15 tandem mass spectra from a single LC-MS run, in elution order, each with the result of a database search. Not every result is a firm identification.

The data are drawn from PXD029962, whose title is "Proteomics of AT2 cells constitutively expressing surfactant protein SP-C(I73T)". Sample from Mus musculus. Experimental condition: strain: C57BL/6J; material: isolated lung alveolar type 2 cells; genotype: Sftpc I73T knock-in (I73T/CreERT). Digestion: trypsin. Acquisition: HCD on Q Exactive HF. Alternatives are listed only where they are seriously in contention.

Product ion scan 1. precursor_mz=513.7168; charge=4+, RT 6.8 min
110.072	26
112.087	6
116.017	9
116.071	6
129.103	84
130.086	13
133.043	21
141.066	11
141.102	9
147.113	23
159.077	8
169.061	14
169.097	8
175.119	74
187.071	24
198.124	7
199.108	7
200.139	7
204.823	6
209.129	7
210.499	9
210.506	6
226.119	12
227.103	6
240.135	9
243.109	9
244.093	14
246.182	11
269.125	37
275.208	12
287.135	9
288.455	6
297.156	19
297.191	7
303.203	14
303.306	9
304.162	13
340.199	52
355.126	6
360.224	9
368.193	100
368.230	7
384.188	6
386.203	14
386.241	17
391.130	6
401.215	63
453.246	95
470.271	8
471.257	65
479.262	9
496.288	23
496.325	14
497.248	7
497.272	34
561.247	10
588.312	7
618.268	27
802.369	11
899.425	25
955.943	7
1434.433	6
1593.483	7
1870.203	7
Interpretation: EGGEGC[Carbamidomethyl]SKKENEEGC[Carbamidomethyl]PER [90%]
Mods: carbamidomethylation on C6 and carbamidomethylation on C15
Intensity explained: 26%
Bonds covered: 7 of 17
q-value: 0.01
Source protein: 17S U2 SnRNP complex component HTATSF1 (Htatsf1, Q8BGC0)
Stretches of unproven order: E1-G2, E4-E13
Assignments: 112.087 is imm(R-NH3), 133.043 is imm(C(cam)), 159.077 is a2+, 169.061 is b2-H2O+, 175.119 is y1+, 187.071 is b2+, 244.093 is b3+, 287.135 is y2-NH3+, 304.162 is y2+, 355.126 is b4-H2O+, 368.230 is internal KKE-H2O, 384.188 is y3-NH3+, 386.241 is internal KKE, 401.215 is y3+, 561.247 is y4+, 618.268 is y5+

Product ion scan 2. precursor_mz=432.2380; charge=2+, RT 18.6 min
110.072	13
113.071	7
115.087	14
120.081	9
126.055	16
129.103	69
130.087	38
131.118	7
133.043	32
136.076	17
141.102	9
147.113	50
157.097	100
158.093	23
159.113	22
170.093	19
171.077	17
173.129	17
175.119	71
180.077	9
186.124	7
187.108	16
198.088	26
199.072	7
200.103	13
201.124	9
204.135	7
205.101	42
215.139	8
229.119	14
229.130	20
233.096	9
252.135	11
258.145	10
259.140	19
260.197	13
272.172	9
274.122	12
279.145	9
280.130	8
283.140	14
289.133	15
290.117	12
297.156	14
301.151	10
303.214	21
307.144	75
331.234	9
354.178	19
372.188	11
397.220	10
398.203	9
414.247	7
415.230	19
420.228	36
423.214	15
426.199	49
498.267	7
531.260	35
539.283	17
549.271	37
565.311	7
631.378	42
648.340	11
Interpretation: TMAQTAIK [35%]
Assignments: 129.103 is y1-H2O+, 130.087 is y1-NH3+, 147.113 is y1+, 205.101 is a2+, 233.096 is b2+, 260.197 is y2+, 331.234 is y3+, 631.378 is y6+

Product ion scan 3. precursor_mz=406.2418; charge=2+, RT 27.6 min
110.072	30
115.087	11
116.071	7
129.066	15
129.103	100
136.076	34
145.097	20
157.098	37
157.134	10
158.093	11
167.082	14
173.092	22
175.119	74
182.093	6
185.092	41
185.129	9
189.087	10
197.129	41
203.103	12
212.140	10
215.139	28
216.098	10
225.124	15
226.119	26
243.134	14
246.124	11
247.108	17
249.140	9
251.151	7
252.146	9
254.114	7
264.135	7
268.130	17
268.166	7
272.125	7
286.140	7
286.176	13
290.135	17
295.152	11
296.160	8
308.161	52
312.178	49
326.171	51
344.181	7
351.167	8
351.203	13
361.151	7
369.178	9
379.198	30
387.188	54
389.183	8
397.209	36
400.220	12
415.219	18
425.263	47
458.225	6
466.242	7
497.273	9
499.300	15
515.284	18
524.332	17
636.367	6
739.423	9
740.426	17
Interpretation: no confident match

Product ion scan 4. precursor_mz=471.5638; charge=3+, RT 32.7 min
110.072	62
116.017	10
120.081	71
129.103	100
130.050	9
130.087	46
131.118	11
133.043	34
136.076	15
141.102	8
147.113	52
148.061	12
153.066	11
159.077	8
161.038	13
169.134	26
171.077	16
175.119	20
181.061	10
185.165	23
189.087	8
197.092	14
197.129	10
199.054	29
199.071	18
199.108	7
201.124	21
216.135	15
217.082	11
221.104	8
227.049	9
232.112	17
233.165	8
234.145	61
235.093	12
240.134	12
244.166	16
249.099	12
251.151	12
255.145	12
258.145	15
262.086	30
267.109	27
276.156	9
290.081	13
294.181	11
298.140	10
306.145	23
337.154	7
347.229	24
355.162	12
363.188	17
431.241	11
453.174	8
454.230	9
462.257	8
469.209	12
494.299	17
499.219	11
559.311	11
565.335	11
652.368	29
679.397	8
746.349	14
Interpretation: not identified

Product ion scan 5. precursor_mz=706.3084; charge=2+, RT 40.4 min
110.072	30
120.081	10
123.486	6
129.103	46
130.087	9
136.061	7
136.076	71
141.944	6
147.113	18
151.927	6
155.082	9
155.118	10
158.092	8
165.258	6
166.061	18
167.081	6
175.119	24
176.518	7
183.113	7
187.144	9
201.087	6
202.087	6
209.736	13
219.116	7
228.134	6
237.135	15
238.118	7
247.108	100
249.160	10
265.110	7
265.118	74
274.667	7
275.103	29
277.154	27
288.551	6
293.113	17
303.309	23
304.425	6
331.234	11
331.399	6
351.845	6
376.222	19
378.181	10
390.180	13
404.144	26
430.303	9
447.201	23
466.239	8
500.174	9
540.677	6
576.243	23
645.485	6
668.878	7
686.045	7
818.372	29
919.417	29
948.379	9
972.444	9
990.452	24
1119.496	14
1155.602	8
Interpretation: no confident match

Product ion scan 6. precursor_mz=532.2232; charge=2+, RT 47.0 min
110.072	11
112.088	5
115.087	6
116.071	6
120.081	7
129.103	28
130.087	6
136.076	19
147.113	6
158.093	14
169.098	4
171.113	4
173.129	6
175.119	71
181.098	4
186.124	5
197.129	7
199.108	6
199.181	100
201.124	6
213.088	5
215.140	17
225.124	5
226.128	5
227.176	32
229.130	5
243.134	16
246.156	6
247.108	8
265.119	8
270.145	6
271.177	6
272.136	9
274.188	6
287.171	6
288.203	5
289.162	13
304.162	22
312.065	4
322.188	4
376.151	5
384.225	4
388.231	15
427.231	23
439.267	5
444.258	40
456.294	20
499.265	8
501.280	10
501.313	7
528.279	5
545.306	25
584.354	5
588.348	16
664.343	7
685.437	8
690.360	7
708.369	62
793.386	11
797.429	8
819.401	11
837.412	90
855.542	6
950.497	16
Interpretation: no reliable match

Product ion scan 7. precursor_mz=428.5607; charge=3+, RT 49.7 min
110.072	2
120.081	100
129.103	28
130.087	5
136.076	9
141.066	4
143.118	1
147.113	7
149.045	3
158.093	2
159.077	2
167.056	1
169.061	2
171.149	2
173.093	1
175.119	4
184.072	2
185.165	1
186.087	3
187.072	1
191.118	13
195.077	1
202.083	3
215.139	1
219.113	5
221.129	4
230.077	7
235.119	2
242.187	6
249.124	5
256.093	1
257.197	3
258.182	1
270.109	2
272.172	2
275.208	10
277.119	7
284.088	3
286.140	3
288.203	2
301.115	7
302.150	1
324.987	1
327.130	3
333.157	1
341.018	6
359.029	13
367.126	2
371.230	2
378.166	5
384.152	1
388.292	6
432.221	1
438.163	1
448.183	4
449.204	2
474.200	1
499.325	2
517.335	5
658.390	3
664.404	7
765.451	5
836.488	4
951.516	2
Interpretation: unassigned

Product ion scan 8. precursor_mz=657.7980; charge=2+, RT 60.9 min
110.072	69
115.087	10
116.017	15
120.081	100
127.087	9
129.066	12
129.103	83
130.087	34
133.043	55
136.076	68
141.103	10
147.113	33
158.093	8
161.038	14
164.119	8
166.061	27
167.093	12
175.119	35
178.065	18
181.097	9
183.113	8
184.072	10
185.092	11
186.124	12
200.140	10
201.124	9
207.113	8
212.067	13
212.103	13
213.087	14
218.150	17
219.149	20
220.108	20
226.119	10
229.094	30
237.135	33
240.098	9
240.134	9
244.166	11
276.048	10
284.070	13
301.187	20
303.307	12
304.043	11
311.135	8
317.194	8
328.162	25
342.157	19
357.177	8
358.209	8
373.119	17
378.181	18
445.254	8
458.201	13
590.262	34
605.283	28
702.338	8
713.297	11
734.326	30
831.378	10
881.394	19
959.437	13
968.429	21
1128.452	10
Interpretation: none found

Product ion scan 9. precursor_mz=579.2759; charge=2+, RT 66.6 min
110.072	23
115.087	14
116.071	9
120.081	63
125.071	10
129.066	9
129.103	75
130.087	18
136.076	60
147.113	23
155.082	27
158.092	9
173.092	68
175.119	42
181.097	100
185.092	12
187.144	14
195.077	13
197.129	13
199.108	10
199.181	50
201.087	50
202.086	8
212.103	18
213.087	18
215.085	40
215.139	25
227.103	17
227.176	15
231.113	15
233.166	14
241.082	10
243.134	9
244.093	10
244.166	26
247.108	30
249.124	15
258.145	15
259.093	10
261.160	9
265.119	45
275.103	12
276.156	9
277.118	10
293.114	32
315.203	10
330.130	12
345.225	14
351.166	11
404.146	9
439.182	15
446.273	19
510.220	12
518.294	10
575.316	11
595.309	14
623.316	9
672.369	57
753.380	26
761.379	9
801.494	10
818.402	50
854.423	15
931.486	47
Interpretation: no reliable match

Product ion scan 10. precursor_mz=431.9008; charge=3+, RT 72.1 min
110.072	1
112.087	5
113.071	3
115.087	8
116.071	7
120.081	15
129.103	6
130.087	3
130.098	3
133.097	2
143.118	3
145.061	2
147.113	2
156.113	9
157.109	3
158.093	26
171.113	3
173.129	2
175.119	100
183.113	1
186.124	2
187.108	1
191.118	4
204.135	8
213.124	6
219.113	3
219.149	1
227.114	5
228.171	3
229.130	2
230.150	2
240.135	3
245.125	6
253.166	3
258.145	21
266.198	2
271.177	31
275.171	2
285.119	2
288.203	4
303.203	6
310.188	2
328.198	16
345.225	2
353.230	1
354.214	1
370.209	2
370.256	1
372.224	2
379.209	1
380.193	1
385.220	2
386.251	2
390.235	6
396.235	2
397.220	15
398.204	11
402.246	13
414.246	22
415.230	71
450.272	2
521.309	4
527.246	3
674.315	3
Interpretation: no confident match

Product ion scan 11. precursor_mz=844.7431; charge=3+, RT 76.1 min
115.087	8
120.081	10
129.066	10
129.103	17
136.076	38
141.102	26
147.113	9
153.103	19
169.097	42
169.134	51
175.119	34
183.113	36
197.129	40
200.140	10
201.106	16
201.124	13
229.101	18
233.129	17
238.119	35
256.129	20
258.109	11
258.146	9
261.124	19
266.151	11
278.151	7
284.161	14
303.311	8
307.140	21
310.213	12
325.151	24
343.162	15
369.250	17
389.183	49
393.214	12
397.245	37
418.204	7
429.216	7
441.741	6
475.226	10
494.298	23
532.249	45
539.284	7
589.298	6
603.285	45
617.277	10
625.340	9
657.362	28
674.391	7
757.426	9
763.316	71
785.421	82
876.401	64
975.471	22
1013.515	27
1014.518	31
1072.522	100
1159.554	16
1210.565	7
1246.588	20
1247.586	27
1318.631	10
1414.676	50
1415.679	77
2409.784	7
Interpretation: none found

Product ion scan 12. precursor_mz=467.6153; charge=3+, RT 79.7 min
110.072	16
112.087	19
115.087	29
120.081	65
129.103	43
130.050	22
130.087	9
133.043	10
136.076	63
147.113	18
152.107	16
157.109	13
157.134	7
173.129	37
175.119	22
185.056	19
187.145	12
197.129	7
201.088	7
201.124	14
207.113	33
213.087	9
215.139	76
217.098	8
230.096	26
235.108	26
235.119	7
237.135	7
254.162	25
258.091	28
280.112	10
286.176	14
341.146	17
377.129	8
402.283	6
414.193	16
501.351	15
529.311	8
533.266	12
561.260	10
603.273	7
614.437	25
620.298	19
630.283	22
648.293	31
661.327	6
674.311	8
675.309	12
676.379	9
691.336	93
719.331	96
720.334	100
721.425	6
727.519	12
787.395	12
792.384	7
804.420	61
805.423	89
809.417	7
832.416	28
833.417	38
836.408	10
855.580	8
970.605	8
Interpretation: YAVPDQILVVKR [99%]
Mods: none
Intensity explained: 18%
Bonds covered: 8 of 11
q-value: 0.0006
Source protein: Acetyl-coenzyme A synthetase 2-like, mitochondrial (Acss1, Q99NB1)
Stretches of unproven order: Y1-A2, V3-P4, V10-K11
Assignments: 112.087 is imm(R-NH3), 136.076 is imm(Y), 157.109 is y1-H2O+, 175.119 is y1+, 207.113 is a2+, 217.098 is b2-H2O+, 235.108 is b2+, 402.283 is y3+, 501.351 is y4+, 614.437 is y5+, 674.311 is b6+, 727.519 is y6+, 787.395 is b7+, 855.580 is y7+, 970.605 is y8+

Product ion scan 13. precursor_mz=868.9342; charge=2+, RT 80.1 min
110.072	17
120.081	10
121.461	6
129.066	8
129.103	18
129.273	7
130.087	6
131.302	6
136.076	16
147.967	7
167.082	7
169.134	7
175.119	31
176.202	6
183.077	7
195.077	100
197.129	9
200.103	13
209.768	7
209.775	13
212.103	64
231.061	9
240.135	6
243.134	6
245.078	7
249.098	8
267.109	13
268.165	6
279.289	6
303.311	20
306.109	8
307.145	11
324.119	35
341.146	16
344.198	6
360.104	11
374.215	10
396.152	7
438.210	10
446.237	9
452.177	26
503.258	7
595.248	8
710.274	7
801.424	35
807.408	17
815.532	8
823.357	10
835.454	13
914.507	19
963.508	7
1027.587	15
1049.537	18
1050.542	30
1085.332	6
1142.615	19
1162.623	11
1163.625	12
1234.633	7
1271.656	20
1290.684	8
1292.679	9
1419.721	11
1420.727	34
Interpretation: AQEHEDLLGQLEAQR [99%]
Mods: none
Intensity explained: 24%
Bonds covered: 9 of 14
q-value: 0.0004
Source protein: Ciliary rootlet coiled-coil protein 2 (Crocc2, F6XLV1)
Stretches of unproven order: A1-Q2, E3-H4, G9-L11, A13-Q14
Assignments: 110.072 is imm(H), 175.119 is y1+, 183.077 is b2-NH3+, 200.103 is b2+, 374.215 is y3+, 396.152 is internal EHE, 503.258 is y4+, 595.248 is b5+, 710.274 is b6+, 801.424 is y7+, 823.357 is b7+, 914.507 is y8+, 1027.587 is y9+, 1142.615 is y10+, 1271.656 is y11+

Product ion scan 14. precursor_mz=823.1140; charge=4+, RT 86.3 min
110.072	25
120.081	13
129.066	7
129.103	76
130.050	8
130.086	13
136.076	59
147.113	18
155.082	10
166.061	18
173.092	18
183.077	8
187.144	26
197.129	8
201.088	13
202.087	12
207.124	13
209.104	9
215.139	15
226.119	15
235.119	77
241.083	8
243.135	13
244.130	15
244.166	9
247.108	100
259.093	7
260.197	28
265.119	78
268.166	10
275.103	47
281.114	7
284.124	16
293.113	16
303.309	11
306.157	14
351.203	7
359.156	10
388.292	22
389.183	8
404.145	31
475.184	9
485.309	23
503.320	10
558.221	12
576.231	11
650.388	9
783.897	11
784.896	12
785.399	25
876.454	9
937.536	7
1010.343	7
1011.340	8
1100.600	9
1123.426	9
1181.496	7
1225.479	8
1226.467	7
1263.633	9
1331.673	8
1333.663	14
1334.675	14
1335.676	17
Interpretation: none found

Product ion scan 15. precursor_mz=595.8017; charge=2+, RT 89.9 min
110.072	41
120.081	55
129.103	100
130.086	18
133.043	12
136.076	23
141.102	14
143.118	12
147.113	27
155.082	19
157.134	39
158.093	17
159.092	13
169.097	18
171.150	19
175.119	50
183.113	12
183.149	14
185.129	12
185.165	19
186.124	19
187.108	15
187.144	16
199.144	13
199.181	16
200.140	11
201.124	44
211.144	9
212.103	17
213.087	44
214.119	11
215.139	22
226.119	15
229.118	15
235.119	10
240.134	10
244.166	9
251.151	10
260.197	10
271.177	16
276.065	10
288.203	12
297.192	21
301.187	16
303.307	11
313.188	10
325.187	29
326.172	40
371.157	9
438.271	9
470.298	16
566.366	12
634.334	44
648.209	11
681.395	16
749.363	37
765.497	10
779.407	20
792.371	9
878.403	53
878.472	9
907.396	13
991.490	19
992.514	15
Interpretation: ALVDC[Carbamidomethyl]DWALK [80%]
Assignments: 129.103 is y1-H2O+, 130.086 is y1-NH3+, 133.043 is imm(C(cam)), 147.113 is y1+, 157.134 is a2+, 159.092 is imm(W), 185.129 is b2+, 260.197 is y2+, 792.371 is y6+, 907.396 is y7+